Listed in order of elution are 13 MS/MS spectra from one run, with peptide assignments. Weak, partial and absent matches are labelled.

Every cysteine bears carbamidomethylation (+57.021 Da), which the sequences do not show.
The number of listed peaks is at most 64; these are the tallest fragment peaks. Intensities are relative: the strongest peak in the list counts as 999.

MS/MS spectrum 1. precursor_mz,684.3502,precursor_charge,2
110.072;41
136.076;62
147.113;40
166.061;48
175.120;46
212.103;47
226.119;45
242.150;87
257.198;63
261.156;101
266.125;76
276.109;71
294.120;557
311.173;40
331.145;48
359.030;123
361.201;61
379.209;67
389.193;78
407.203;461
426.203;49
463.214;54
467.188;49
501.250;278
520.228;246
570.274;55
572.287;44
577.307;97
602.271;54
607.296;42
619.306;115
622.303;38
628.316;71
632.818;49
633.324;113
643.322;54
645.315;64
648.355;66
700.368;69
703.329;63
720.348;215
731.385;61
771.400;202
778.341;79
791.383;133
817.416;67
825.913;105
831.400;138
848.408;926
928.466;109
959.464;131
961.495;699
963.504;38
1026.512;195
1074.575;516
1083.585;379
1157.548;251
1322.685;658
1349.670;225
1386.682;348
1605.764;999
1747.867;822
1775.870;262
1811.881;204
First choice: (+27.99)-HQLIGATVGSDNK, 0.90
Annotation: Imm-H at 110.072; y1 at 147.113; b1 at 166.061; internal-QL at 242.150; y2 at 261.156; a2 at 266.125; b2-H2O at 276.109; b2 at 294.120; a3 at 379.209; b3-H2O at 389.193; b3 at 407.203; y4 at 463.214; y5 at 520.228; b5 at 577.307; y6-NH3 at 602.271; y6 at 619.306; b6 at 648.355; y7-NH3 at 703.329; y7 at 720.348; b7-H2O at 731.385; y8 at 791.383; y9 at 848.408; y10 at 961.495; y11 at 1074.575

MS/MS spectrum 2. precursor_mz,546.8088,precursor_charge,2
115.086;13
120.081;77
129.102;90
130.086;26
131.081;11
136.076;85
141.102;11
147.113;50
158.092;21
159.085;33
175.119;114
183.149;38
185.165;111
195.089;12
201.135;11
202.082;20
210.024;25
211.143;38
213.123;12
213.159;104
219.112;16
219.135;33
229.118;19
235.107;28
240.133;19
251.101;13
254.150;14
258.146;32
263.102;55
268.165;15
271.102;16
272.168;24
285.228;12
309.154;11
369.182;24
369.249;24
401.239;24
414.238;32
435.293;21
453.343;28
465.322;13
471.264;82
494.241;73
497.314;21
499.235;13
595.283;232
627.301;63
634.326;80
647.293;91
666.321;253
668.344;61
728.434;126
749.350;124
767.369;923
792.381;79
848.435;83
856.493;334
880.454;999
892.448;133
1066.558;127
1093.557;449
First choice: VLLTATGVM(+31.99)R, 0.90
Annotation: y1-NH3 at 158.092; y1 at 175.119; a2 at 185.165; b2 at 213.159; internal-TGV-H2O at 240.133; internal-TGV at 258.146; y4 at 494.241; y5 at 595.283; y6 at 666.321; y7 at 767.369; y8 at 880.454

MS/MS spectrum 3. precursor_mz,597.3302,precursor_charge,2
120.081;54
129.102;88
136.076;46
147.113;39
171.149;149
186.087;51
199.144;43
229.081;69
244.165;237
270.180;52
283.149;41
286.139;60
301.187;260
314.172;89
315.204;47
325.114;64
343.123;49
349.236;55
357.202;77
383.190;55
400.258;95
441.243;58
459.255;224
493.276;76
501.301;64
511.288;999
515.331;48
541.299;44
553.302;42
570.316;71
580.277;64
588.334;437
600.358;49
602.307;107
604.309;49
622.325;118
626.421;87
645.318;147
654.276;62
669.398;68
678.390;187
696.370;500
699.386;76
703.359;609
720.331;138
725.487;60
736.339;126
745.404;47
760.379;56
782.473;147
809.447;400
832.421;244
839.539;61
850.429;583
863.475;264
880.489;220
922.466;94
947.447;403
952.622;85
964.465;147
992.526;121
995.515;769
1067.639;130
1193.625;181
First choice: VVDALGQPID(-18.01)GK, 0.85 or something unlisted, 0.15
Annotation: y1-H2O at 129.102; y1 at 147.113; a2 at 171.149; internal-GQ at 186.087; b2 at 199.144; internal-VDA at 286.139; b3 at 314.172; y5-H2O at 493.276; y5 at 511.288; y6-NH3 at 622.325; y7 at 696.370; y8 at 809.447; y9 at 880.489; y10 at 995.515

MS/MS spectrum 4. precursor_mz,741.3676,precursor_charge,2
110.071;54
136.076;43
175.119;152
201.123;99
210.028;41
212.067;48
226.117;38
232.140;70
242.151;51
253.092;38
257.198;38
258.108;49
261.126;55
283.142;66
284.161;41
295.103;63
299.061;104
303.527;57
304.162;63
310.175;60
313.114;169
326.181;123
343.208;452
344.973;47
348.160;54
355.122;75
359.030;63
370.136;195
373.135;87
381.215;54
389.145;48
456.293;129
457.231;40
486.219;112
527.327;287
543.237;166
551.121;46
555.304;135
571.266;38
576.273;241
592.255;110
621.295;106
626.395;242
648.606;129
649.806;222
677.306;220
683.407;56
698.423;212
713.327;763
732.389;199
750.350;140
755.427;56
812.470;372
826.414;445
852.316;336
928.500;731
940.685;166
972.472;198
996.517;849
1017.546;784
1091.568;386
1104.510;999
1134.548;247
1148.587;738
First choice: (+27.99)-TAGDLGLIHGTNER, 0.85 or something unlisted, 0.15
Annotation: Imm-H at 110.071; y1 at 175.119; b3 at 258.108; y2 at 304.162; b4-H2O at 355.122; b4 at 373.135; b5 at 486.219; b6 at 543.237; y10 2+ at 555.304; y5 at 576.273; y6 at 713.327; y7 at 826.414; y9 at 996.517

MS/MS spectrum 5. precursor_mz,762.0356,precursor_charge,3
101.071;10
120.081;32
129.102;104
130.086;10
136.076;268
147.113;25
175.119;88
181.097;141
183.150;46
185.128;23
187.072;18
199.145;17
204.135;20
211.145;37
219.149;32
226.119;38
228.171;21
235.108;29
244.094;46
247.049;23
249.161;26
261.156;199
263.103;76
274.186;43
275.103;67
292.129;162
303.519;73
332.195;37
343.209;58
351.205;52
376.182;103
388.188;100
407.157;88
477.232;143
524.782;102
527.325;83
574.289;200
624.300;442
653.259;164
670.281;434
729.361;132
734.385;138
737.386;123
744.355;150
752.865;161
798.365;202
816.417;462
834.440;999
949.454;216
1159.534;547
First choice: YQDFVKPGSANQDPIFTN(+0.98)NK, 0.90 or YQDFVKPGSANQDPIFTNN(+0.98)K, 0.05
Annotation, assuming the first: Imm-Q at 101.071; Imm-F at 120.081; y1-H2O at 129.102; y1-NH3 at 130.086; Imm-Y at 136.076; y1 at 147.113; internal-PI-CO at 183.150; internal-PI at 211.145; internal-VK at 228.171; internal-DF-CO at 235.108; internal-QD at 244.094; y2 at 261.156; internal-DF at 263.103; b2-NH3 at 275.103; b2 at 292.129; y3 at 376.182; b3 at 407.157; y4 at 477.232; internal-PIFTN(+0.98) at 574.289; y5 at 624.300; y6 at 737.386; y15 2+ at 816.417; y7 at 834.440; y8 at 949.454

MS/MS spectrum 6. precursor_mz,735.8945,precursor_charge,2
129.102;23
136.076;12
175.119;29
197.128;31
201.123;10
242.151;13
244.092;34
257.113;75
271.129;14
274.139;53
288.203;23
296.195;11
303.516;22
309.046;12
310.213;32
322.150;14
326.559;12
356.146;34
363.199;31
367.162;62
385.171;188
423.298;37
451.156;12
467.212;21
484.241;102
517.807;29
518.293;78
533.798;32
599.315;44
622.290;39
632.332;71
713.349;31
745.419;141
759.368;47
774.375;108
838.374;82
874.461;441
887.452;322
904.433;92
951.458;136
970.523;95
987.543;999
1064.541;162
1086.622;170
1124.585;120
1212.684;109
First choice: (+27.99)-LDQVIELNGGKEK, 0.75 or something unlisted, 0.25
Annotation: y1-H2O at 129.102; internal-DQ at 244.092; b2 at 257.113; b3-H2O at 367.162; b3 at 385.171; b4-NH3 at 467.212; b4 at 484.241; y5 at 518.293; y6 at 632.332; y7 at 745.419; y8 at 874.461; y9-NH3 at 970.523; y9 at 987.543; y10 at 1086.622

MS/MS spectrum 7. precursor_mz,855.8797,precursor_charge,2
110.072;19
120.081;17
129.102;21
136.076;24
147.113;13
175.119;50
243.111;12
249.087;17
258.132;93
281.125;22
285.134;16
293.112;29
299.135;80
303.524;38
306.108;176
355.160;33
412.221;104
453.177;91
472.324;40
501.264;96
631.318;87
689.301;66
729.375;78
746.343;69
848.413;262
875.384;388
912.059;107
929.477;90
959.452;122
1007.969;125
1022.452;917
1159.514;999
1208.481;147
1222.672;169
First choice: (+27.99)-GYGFVHFEDQAAADR, 0.85 or something unlisted, 0.15
Annotation: Imm-H at 110.072; Imm-F at 120.081; Imm-Y at 136.076; y1 at 175.119; b2 at 249.087; internal-HF at 285.134; b3 at 306.108; b4 at 453.177; y6 at 631.318; b6 at 689.301; y7 at 746.343; y8 at 875.384; y9 at 1022.452; y10 at 1159.514

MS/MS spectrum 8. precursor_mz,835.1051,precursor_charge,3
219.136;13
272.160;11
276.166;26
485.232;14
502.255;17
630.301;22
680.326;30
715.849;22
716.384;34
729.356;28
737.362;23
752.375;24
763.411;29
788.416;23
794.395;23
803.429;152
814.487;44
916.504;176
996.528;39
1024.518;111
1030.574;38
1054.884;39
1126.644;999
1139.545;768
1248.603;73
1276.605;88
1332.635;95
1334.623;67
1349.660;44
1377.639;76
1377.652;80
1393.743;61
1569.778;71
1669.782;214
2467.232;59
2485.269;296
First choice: (+27.99)-FSNPRPSPIDHTPLLSTLPETR, 0.35 or something unlisted, 0.65
Annotation: y2 at 276.166; y4-NH3 at 485.232; y4 at 502.255; b5 at 630.301; b12-H2O 2+ at 680.326; y6 at 716.384; y14-NH3 2+ at 788.416; b14 2+ at 794.395; y7 at 803.429; y8 at 916.504; a9 at 996.528; b9 at 1024.518; y10 at 1126.644; b10 at 1139.545; a11 at 1248.603; b11 at 1276.605; a12 at 1349.660; b12 at 1377.652; b14-H2O at 1569.778

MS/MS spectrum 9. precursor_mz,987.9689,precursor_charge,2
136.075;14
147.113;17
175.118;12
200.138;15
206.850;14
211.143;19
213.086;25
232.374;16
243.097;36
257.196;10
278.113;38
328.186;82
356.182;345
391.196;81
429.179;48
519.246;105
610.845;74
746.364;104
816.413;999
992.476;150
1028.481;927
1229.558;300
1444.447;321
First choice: (+27.99)-DVLYNLSNPDPDAEASVK, 0.40 or something unlisted, 0.60
Annotation: Imm-Y at 136.075; y1 at 147.113; internal-PD at 213.086; b2 at 243.097; internal-YN at 278.113; a3 at 328.186; b3 at 356.182; internal-LYN at 391.196; b4 at 519.246; b6 at 746.364; y8 at 816.413; y10 at 1028.481; y12 at 1229.558

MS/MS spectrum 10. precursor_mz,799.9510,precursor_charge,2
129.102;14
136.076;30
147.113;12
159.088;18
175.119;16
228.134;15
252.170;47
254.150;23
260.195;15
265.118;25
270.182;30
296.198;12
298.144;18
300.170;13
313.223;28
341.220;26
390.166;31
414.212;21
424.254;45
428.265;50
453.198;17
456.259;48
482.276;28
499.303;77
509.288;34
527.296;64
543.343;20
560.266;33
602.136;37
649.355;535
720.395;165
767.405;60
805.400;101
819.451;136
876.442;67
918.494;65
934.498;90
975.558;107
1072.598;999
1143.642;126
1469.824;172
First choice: K(+27.99)LWAPGVVAPEYLK, 0.45 or (+27.99)-KLWAPGVVAPEYLK, 0.40 or something unlisted, 0.15
Annotation, assuming the first: a1 at 129.102; Imm-Y at 136.076; y1 at 147.113; b2-H2O at 252.170; internal-PGV at 254.150; y2 at 260.195; b2 at 270.182; internal-LW at 300.170; internal-PEY at 390.166; internal-PGVVA at 424.254; a3 at 428.265; b3 at 456.259; a4 at 499.303; b4-H2O at 509.288; b4 at 527.296; y5 at 649.355; y6 at 720.395; y7 at 819.451; y9 at 975.558; y10 at 1072.598; y11 at 1143.642

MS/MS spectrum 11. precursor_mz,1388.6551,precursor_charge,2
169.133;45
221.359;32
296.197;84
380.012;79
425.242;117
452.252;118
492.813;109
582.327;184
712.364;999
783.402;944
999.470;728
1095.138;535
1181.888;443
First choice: GLN(+0.98)GAPVVECTYVESTVTDAPYFASK, 0.60 or something unlisted, 0.40
Annotation: internal-PVV at 296.197; internal-PVVE at 425.242; y4 at 452.252; y6 at 712.364; y7 at 783.402; y9 at 999.470

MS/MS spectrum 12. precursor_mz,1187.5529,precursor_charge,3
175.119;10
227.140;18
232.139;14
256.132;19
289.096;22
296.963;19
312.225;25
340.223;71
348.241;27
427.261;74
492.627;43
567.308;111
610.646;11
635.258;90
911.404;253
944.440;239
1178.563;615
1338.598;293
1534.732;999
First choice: (+27.99)-VVLSSAAQCPAAQATCGAPASPVCPAVYLDCQGR, 0.40 or something unlisted, 0.60
Annotation: y1 at 175.119; b2 at 227.140; y2 at 232.139; internal-PAS at 256.132; internal-QC at 289.096; a3 at 312.225; b3 at 340.223; b4 at 427.261; b6-H2O at 567.308; y5 at 635.258; y7 at 911.404; b9 at 944.440; y10 at 1178.563; y11 at 1338.598; y13 at 1534.732

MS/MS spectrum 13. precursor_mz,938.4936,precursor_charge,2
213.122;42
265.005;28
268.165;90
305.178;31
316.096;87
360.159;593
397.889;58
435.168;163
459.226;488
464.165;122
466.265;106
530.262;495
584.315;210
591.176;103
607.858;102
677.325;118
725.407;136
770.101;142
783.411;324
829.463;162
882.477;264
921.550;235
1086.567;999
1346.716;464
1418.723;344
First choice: (+27.99)-LAM(+15.99)VAFLGFVAQHAATGK, 0.90
Annotation: b2 at 213.122; y3 at 305.178; b3 at 360.159; b4 at 459.226; b5-CH4SO at 466.265; b5 at 530.262; y6 at 584.315; b6 at 677.325; y8 at 783.411; y9 at 882.477; y11 at 1086.567; y13 at 1346.716

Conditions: The sample material stems from Chlamydomonas reinhardtii. Cells disrupted with glass beads; membrane-enriched pellet solubilized in SDS/Laemmli, stacked in NuPAGE gel, in-gel trypsin digestion; nanoLC-MS/MS on a C18 column with 120-min gradient, Q Exactive HF, label-free. Cleavage enzyme: trypsin. MS instrument: Q Exactive HF.